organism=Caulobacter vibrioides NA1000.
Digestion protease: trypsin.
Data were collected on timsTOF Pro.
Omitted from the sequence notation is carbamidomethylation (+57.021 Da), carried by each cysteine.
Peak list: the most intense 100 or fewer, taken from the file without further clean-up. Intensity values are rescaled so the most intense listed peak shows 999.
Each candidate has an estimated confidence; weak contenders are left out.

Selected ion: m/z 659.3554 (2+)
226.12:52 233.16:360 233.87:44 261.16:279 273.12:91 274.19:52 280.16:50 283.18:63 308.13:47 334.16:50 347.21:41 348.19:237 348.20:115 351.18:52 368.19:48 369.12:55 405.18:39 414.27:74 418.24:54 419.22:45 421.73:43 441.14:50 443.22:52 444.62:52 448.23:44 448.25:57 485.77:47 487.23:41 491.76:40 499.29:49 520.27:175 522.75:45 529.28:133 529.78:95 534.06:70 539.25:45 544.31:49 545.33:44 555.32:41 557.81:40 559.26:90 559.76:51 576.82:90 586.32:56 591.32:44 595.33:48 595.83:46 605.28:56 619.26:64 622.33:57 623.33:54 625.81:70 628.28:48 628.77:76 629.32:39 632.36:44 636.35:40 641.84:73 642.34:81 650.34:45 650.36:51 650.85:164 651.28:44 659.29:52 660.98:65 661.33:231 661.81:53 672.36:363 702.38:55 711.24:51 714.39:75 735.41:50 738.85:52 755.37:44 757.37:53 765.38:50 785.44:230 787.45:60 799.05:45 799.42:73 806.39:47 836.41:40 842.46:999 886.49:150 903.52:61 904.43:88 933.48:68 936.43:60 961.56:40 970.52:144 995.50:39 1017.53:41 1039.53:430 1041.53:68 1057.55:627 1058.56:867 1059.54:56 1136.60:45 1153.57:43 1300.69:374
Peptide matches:
  FLSQGLEELGPK [high]
Matched intensity: 48%; Bonds covered: 7 of 11; Protein: DUF72 domain-containing protein (CCNA_03207, A0A0H3CBQ6); Location: 119-130; Order not fixed by the main ion series: F1-L2, G10-K12
Peak annotations: 414.27 -> y(4), 672.36 -> y(6), 785.44 -> y(7), 842.46 -> y(8), 421.73 -> y(8)²⁺, 970.52 -> y(9), 485.77 -> y(9)²⁺, 1057.55 -> y(10), 529.28 -> y(10)²⁺, 261.16 -> b(2), 348.19 -> b(3), 904.43 -> b(8), 1017.53 -> b(9), 283.18 -> y(3)-H2O, 1039.53 -> y(10)-H2O, 520.27 -> y(10)-H2O²⁺, 576.82 -> y(11)-H2O²⁺, 629.32 -> b(6)-NH3, 757.37 -> b(7)-H2O, 1153.57 -> b(11)-H2O, 233.16 -> a(2), 650.36 -> p-H2O²⁺, 650.85 -> p-NH3²⁺, 273.12 -> int SQG, 529.78 -> y(10)²⁺ iso1